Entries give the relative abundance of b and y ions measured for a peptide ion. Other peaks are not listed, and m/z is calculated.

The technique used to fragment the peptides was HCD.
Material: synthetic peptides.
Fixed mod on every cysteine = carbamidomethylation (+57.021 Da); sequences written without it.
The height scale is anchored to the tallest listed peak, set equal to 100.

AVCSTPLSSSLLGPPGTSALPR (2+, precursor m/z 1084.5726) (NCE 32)
171.113;5 "b2", 175.119;3 "y1", 272.172;22 "y2", 331.143;22 "b3", 385.256;6 "y3", 418.175;2 "b4"
456.293;3 "y4", 519.223;4 "b5", 543.325;4 "y5", 616.276;1 "b6", 644.373;2 "y6", 701.394;4 "y7"
729.360;2 "b7", 798.447;8 "y8", 825.465;6 "y17^2", 895.500;67 "y9", 903.424;1 "b9", 952.521;100 "y10"
1065.605;39 "y11", 1103.540;1 "b11", 1178.689;12 "y12", 1265.721;16 "y13", 1352.753;20 "y14", 1439.785;22 "y15"
1552.869;3 "y16", 1649.922;61 "y17", 1750.970;3 "y18", 1838.002;4 "y19"

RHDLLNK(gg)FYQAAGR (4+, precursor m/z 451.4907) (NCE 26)
147.587;2 "b2^2", 152.092;2 "y3^2", 175.119;3 "y1", 187.611;3 "y4^2", 205.101;21 "b3^2", 232.140;13 "y2"
251.640;3 "y5^2", 261.643;24 "b4^2", 294.167;6 "b2", 303.178;45 "y3", 318.185;14 "b5^2", 331.186;3 "b7^3"
333.172;2 "y6^2", 374.215;100 "y4", 375.206;24 "b6^2", 380.209;5 "b8^3", 409.194;43 "b3", 434.563;8 "b9^3"
477.249;3 "b10^3", 496.275;12 "b7^2", 500.928;3 "b11^3", 502.273;44 "y5", 522.278;56 "b4", 527.775;10 "y8^2"
569.809;12 "b8^2", 584.797;21 "y9^2", 635.362;15 "b5", 641.339;7 "y10^2", 651.341;10 "b9^2", 665.337;23 "y6"
697.881;3 "y11^2", 715.370;4 "b10^2", 749.405;7 "b6", 812.405;15 "y7"

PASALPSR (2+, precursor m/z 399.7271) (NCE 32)
169.097;34 "b2", 175.119;10 "y1", 256.129;10 "b3", 262.151;1 "y2", 327.166;7 "b4", 359.204;31 "y3"
440.250;1 "b5", 472.288;14 "y4", 543.325;17 "y5", 630.357;100 "y6", 701.394;77 "y7"

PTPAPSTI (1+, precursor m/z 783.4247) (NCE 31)
199.108;16 "b2", 233.150;10 "y2", 296.160;5 "b3", 320.182;3 "y3", 367.198;25 "b4", 417.234;100 "y4"
488.271;10 "y5", 585.324;59 "y6", 686.372;10 "y7"

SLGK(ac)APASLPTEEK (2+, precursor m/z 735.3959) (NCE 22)
147.113;1 "y1", 201.123;3 "b2", 258.145;1 "b3", 276.155;2 "y2", 428.250;24 "b4", 486.256;1 "y9^2"
499.287;40 "b5", 521.774;2 "y10^2", 596.340;1 "b6", 603.298;16 "y5", 606.827;4 "y11^2", 635.338;19 "y12^2"
667.377;4 "b7", 716.383;4 "y6", 754.409;2 "b8", 803.415;5 "y7", 867.493;7 "b9", 874.452;2 "y8"
971.504;100 "y9", 1042.542;42 "y10", 1194.636;1 "b12", 1212.647;1 "y11", 1269.668;4 "y12", 1323.679;1 "b13"

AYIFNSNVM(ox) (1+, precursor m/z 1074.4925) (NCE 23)
166.053;4 "y1", 235.108;4 "b2", 265.122;9 "y2", 348.192;13 "b3", 379.165;11 "y3", 466.197;31 "y4"
495.260;7 "b4", 580.240;39 "y5", 609.303;15 "b5", 696.335;22 "b6", 727.308;49 "y6", 810.378;25 "b7"
840.392;20 "y7", 909.446;100 "b8"

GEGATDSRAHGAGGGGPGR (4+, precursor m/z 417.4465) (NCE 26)
165.100;5 "y3^2", 187.071;18 "b2", 193.611;3 "y4^2", 232.140;3 "y2", 244.093;2 "b3", 250.632;1 "y6^2"
279.143;1 "y7^2", 329.193;6 "y3", 343.172;2 "y9^2", 379.527;15 "y13^3", 386.215;2 "y4", 411.702;2 "y10^2"
417.869;2 "y14^3", 443.236;4 "y5", 451.552;21 "y15^3", 475.231;9 "y16^3", 491.720;2 "b10^2", 494.238;100 "y17^3"
500.258;5 "y6", 557.279;21 "y7", 568.787;10 "y13^2", 626.300;12 "y14^2", 628.316;6 "y8", 676.824;20 "y15^2"
685.338;13 "y9"

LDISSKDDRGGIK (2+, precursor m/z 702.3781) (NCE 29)
147.113;5 "y1", 229.118;5 "b2", 488.265;11 "y9^2", 530.341;10 "y5", 531.781;35 "y10^2", 588.323;100 "y11^2"
629.325;14 "b12^2", 645.368;14 "y6", 645.836;22 "y12^2", 759.388;10 "b7", 760.395;19 "y7", 874.415;6 "b8"
888.490;13 "y8", 975.522;20 "y9", 1062.554;23 "y10", 1257.643;3 "b12"

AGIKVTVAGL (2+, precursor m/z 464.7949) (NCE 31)
129.066;10 "b2", 132.102;80 "y1", 189.123;100 "y2", 242.150;11 "b3", 260.160;16 "y3", 335.218;2 "b7^2"
370.245;6 "b4", 370.737;1 "b8^2", 469.313;14 "b5", 570.361;26 "b6", 669.429;44 "b7", 687.440;6 "y7"
740.466;22 "b8", 797.488;22 "b9", 800.524;2 "y8"